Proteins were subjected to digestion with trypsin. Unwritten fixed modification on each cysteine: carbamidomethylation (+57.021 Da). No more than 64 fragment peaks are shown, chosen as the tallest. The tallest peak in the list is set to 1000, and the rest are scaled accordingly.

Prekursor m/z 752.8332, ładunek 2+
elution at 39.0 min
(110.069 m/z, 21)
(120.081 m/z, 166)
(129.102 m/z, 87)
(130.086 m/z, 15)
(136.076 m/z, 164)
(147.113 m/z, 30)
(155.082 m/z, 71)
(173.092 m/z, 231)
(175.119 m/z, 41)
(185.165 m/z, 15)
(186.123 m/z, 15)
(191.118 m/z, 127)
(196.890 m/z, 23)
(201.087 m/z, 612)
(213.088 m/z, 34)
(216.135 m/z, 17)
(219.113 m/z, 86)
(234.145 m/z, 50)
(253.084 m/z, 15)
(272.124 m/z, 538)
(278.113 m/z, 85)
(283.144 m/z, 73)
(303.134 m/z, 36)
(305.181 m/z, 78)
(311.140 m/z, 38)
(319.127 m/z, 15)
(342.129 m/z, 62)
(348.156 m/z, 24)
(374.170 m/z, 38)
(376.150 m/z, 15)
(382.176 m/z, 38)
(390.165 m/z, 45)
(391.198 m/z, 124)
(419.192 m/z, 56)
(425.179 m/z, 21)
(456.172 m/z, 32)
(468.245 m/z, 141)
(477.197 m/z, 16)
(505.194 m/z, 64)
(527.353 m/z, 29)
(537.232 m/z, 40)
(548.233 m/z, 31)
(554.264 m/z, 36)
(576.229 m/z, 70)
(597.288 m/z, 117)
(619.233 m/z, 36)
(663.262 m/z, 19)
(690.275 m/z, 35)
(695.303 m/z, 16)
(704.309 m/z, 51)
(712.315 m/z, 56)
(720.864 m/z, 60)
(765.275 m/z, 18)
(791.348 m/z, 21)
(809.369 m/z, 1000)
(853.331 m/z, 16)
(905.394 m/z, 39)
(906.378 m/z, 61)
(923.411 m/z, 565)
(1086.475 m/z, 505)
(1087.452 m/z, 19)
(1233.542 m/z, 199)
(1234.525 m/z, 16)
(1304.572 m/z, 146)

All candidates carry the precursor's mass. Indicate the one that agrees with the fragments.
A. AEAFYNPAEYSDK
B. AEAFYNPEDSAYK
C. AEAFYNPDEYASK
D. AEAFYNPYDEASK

The answer is C. b and y ions matched in the spectrum: 10 for A, 11 for B, 14 for C and 12 for D.

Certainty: 99%
Peaks accounted for:
ion	m/z
imm. F	120.081
y1-H2O	129.102
y1-NH3	130.086
imm. Y	136.076
y1	147.113
a2	173.092
internal-AF-CO	191.118
b2	201.087
internal-PD	213.088
y2-H2O	216.135
internal-AF	219.113
y2	234.145
b3	272.124
internal-YN	278.113
internal-FY-CO	283.144
y3	305.181
internal-FY	311.140
internal-PDE	342.129
internal-EAF	348.156
internal-AFY	382.176
a4	391.198
b4	419.192
internal-FYN	425.179
internal-NPDE	456.172
y4	468.245
internal-PDEY	505.194
internal-PDEYA	576.229
y5	597.288
internal-PDEYAS	663.262
y6	712.315
y7	809.369
y8-H2O	905.394
y8-NH3	906.378
y8	923.411
y9	1086.475
y10	1233.542
y11	1304.572